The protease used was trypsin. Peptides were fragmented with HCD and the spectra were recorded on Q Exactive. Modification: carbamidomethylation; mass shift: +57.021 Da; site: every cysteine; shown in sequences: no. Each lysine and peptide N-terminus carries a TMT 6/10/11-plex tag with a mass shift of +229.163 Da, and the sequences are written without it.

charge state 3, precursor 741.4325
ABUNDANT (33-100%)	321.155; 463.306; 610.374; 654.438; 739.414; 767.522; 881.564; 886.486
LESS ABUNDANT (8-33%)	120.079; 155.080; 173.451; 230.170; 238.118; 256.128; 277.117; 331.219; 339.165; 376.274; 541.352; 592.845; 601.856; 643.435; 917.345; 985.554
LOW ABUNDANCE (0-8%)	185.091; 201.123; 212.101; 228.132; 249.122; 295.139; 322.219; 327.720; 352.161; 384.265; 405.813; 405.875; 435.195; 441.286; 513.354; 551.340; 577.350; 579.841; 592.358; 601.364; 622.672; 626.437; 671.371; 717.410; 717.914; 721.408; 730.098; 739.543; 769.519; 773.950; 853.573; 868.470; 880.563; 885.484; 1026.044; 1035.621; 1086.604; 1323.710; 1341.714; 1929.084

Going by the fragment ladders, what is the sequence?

A neutral mass of 2221.276 Da follows from the precursor at m/z 741.4325 with charge 3+.

y series, read from the C-terminus, beginning at water plus a proton (19.018):
y1 376.274: +357.256 = K(+229.16)
y2 463.306: +87.032 = S
y3 610.374: +147.068 = F
y4 739.414: +129.040 = E
y5 886.486: +147.072 = F
y6 985.554: +99.068 = V
y7 1086.604: +101.050 = T
y 1341.714: +255.110 = a gap that this step does not resolve
MH+ minus the last y ion: 880.57 = a gap that this step does not resolve

The b ladder begins at 1.007 (a proton) and is read from the N-terminus:
b1 331.219: +330.212 = T with the terminal +229.16
b3 541.352: +210.133 = a gap that fits L/I + P (order open)
b4 654.438: +113.086 = L/I
b5 767.522: +113.084 = L/I
b6 881.564: +114.042 = N

Sequence with mass gaps: T[210.133]LLN[255.110]TVFEFSK. Mass does not tell L from I, so L stands for either.

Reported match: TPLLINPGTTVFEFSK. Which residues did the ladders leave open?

210.133 Da is PL, whose residues add up to 210.137.
255.110 Da is PGT, whose residues add up to 255.122.
Total: 2221.276 Da calculated, 2221.276 Da from the precursor.

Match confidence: very high
What each peak is:
ion	m/z
imm. F	120.079
int(PG)	155.080
int(TV)	201.123
int(NP)	212.101
int(IN)	228.132
cleaved tag	230.170
int(PGT-H2O)	238.118
int(FE-CO)	249.122
int(PGT)	256.128
int(FE)	277.117
b1	331.219
y1	376.274
y2	463.306
a3	513.354
b3	541.352
y3-H2O	592.358
y3	610.374
b4	654.438
y10²⁺	671.371
y4-H2O	721.408
y4	739.414
b5	767.522
a6	853.573
y5-H2O	868.470
b6	881.564
y5	886.486
y6	985.554
y7	1086.604
y10-H2O	1323.710
y10	1341.714